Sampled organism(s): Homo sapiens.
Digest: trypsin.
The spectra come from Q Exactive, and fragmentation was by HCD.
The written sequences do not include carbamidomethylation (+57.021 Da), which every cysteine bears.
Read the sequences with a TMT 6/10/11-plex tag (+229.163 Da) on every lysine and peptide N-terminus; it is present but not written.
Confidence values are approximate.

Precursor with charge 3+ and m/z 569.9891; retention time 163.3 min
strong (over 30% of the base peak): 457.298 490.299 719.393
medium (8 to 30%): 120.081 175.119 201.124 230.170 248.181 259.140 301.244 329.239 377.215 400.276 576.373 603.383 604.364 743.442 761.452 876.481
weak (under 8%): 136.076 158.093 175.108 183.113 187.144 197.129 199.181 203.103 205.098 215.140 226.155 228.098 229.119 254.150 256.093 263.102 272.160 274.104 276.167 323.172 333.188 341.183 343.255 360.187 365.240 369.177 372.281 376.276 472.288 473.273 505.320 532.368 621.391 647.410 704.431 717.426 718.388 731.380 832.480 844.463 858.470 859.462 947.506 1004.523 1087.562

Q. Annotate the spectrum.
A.
F immonium	120.081
y1-NH3	158.093
int TT-CO	175.108
y1	175.119
int TL-CO	187.144
int TL-H2O	197.129
int DL-CO	201.124
int TT	203.103
int GF	205.098
int TL	215.140
int DL	229.119
intact tag	230.170
int GTL-H2O	254.150
int DGT-H2O	256.093
y2-NH3	259.140
int FD	263.102
int GTL	272.160
int DGT	274.104
y2	276.167
a1	301.244
b1	329.239
y3-NH3	360.187
a2	372.281
y3	377.215
b2	400.276
b3	457.298
y4-H2O	472.288
y4-NH3	473.273
y4	490.299
a4	576.373
y5	603.383
b4	604.364
y6	704.431
b5	719.393
y7-H2O	743.442
y7	761.452
b6	832.480
y8-H2O	858.470
y8	876.481
b7	947.506
b8	1004.523
b9-H2O	1087.562

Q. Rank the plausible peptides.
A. {"VAGFDLDGTLITTR": "99%"}

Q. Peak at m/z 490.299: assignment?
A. mz=490.299; ion=y4; description=the last 4 residues (ITTR), charge 1+

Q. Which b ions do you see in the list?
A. b1, b2, b3, b4, b5, b6, b7 and b8.

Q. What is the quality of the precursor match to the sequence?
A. The m/z should be 569.9875 in theory, so the error is +2.9 ppm.

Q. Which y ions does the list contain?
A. y1, y2, y3, y4, y5, y6, y7 and y8.